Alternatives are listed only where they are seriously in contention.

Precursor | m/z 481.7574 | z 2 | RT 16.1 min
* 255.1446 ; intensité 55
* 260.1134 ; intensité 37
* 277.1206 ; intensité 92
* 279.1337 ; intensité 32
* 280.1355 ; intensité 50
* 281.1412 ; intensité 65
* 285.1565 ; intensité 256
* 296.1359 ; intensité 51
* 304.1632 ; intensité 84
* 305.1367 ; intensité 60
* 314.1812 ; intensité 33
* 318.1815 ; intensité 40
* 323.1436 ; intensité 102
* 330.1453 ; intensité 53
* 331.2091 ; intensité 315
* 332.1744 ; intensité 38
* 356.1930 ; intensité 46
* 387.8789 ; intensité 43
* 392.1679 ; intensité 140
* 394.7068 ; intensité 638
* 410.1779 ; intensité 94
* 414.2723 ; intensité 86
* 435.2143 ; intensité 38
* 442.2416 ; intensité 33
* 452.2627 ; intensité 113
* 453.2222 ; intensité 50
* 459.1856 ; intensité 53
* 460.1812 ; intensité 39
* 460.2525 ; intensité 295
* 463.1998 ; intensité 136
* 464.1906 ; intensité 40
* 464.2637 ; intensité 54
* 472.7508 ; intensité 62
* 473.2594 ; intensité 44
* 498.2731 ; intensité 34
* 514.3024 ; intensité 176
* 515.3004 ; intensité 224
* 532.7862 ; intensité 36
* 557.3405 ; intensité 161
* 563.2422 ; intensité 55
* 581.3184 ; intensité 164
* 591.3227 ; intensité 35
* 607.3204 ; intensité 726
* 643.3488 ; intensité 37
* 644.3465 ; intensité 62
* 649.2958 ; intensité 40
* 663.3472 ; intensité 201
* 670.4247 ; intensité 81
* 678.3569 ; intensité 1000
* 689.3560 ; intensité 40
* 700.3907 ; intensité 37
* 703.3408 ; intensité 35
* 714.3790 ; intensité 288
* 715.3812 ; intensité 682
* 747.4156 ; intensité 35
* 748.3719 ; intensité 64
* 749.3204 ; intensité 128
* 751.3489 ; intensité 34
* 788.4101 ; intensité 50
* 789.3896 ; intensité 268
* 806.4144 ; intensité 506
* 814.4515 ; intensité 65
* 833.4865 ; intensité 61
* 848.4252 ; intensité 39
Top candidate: GVQAFEVGR
Match probability: 0.99
Modifications: none | Molecular formula: C42H67N13O13 | Calculated monoisotopic mass: 961.4981 Da | Mass error: +2.2 ppm | Backbone bonds with an ion: 5 of 8 | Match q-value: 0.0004 | Source protein: Phosphoribosylformylglycinamidine cyclo-ligase (purM, Q1D8V5) | Position in protein: 323-331 | Taxon: Myxococcus xanthus | Neutral mass: 961.500 Da | Order taken from the database: G1-V2, V7-R9
Interpreted peaks: 277.1206: int(FE); 285.1565: b3; 304.1632: y5^2; 314.1812: y3-NH3; 331.2091: y3; 356.1930: b4; 394.7068: y7-H2O^2; 442.2416: y4-H2O; 460.2525: y4; 472.7508: p-H2O^2; 607.3204: y5; 678.3569: y6; 788.4101: y7-H2O; 789.3896: y7-NH3; 806.4144: y7

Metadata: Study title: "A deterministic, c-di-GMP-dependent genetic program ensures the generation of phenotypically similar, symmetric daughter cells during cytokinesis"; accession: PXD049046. The biological material was derived from Myxococcus xanthus. Sample conditions: material: cells; treatment: biotin 100 µM and cephalexin 35 µg/ml; time: 4 h; medium: 1% CTT liquid medium; extract: streptavidin enrichment of biotinylated proteins, on-bead tryptic digest. Cleavage enzyme: trypsin. Tandem mass spectra were obtained on Orbitrap Exploris 480 by means of HCD fragmentation.